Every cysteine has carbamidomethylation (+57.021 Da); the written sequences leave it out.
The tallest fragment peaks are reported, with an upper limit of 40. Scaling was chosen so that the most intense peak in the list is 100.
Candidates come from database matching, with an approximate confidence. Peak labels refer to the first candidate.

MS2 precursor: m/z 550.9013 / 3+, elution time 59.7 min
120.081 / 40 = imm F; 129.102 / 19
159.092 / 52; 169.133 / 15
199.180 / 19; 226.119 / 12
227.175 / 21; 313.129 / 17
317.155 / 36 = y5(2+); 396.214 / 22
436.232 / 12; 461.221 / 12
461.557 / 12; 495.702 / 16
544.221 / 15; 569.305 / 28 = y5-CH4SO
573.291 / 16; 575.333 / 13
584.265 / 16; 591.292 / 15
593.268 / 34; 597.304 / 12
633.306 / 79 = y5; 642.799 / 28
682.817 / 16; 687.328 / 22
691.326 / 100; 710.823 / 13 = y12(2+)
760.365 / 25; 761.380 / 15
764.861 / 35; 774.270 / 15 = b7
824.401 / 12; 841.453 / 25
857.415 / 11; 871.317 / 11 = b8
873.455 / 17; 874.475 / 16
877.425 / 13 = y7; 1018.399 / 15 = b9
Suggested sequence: DDGSFHDPFPVM[Oxidation]DR
Est. probability: 90%
Modifications: oxidation on M12
Precursor mass error: +2.5 ppm
Order taken from the database: G3-D7, P10-R14

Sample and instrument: The proteins were cleaved with trypsin. Note that the data were acquired on Orbitrap Fusion Lumos with HCD fragmentation.